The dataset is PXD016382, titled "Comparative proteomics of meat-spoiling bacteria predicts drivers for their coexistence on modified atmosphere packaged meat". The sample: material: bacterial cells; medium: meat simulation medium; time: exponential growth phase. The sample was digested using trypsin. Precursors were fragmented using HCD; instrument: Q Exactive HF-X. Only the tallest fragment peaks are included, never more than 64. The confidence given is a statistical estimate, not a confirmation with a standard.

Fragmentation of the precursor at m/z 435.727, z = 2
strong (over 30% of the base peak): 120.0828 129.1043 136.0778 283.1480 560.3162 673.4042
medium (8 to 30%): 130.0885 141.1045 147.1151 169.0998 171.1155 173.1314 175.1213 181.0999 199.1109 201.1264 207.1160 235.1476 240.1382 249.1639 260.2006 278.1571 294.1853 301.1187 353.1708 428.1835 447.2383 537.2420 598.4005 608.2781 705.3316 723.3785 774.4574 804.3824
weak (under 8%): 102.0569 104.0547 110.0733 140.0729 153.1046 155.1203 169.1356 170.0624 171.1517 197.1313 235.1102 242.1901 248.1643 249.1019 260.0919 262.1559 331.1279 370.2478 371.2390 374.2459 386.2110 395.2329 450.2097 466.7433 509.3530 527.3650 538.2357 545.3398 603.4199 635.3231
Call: FYADNIK [favoured]
Precursor neutral mass: 869.439 Da
Assigned peaks:
136.08 imm Y
120.08 imm F
283.15 a2
147.12 y1
723.38 y6
130.09 y1-17
260.20 y2
374.25 y3